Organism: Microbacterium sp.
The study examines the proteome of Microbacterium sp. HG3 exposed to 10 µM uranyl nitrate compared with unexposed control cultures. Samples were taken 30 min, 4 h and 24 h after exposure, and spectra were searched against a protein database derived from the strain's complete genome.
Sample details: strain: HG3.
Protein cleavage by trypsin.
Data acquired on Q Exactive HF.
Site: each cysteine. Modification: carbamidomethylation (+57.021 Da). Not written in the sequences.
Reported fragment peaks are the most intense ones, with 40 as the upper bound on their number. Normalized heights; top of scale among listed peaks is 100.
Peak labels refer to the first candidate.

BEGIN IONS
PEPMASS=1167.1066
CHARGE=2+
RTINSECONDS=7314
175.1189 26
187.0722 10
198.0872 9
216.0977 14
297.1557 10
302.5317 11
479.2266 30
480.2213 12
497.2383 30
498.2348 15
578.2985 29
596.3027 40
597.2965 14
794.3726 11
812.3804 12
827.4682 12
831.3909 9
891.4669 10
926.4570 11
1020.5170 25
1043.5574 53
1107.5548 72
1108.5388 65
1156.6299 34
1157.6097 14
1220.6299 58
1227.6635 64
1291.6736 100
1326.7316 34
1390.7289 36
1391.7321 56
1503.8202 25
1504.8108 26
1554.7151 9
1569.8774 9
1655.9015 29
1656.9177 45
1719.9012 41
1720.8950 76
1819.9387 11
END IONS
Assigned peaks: 175.12 = y1, 891.47 = y7, 1020.52 = y8, 1107.55 = y9, 1220.63 = y10, 1291.67 = y11, 1390.73 = y12, 1503.82 = y13, 1719.90 = y15, 187.07 = b2, 1156.63 = y10-CH4SO, 1227.66 = y11-CH4SO, 1326.73 = y12-CH4SO, 1655.90 = y15-CH4SO, 497.24 = b5-H2O, 596.30 = b6-H2O, 597.30 = b6-NH3, 812.38 = b8-H2O, 926.46 = b9-NH3, 198.09 = internal-NT-H2O, 216.10 = internal-NT, 1391.73 = y12 13C, 1504.81 = y13 13C, 1656.92 = y15-CH4SO 13C, 1720.90 = y15 13C
First choice: EGINTVSELVALSETQLM[Oxidation]NIR 0.99
Modified residues: oxidation on M18
Elemental formula: C98H169N27O36S
Theoretical neutral mass: 2332.1944 Da
Precursor error: +1.8 ppm
Matched intensity: 75%
Bond coverage: 10 of 20
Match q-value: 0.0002
Neutral mass: 2332.199 Da
Residues the ladder does not order: E1-G2, I3-V6, S7-E8, T15-I20